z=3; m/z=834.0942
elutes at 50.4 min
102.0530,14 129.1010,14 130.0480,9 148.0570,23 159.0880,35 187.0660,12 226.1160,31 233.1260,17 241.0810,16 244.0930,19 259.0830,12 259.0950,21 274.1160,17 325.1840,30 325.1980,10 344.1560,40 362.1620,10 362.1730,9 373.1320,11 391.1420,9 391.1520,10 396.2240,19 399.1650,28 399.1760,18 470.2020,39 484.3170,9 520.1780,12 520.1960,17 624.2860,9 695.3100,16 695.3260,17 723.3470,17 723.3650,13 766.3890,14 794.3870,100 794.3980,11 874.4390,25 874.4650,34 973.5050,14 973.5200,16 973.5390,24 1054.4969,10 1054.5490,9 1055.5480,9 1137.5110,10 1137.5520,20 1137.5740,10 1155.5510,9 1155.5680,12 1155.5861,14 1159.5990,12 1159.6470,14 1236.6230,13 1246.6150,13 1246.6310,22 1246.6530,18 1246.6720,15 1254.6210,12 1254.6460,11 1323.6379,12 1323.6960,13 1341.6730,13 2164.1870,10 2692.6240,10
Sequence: APWDPQVPYTVSWVKLLEGGEE (99%)
Molecular formula: C117H170N26O35
Intensity explained: 55%
Backbone bonds with an ion: 12 of 21
Species: Homo sapiens
Precursor neutral mass: 2499.261 Da
Residues the ladder does not order: A1-D4, P5-Q6, P8-Y9, K15-L17, G19-E21
Ion assignments: imm. E at 102.05, y1-H2O at 130.05, y1 at 148.06, internal EGG at 244.09, y2-H2O at 259.10, internal PQV at 325.18, internal PYT-H2O at 344.16, internal PYT at 362.17, y4-H2O at 373.13, y4 at 391.14, internal PWD at 399.17, b4 at 470.20, internal KLLE at 484.32, y5 at 520.20, internal PWDPQ at 624.29, b6 at 695.31, internal PWDPQV at 723.35, a7 at 766.39, b7 at 794.39, y8 at 874.44, y9 at 973.52, b9 at 1054.50, b18 2+ at 1055.55, b10-H2O at 1137.55, b10 at 1155.55, y10 at 1159.60, b11-H2O at 1236.62, y11 at 1246.63, b11 at 1254.62, b12-H2O at 1323.64, b12 at 1341.67

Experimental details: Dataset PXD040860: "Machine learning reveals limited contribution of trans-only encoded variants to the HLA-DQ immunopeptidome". Organism of origin: Homo sapiens. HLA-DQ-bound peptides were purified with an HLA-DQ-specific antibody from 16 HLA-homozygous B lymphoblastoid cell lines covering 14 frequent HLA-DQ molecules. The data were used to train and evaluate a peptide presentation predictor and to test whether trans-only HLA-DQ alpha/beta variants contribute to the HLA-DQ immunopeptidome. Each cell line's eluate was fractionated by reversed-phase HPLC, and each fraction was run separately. Recorded for this sample: run type: fraction series; strain: IHW09013; material: HLA-homozygous B lymphoblastoid cells; medium: RPMI with 15% fetal bovine serum and sodium pyruvate; extract: HLA-DQ-bound peptides (SPVL3 antibody affinity eluate); fraction: RP-HPLC fraction 29. Proteolytic digestion was not part of the sample preparation. For these measurements the instrument was TripleTOF 5600.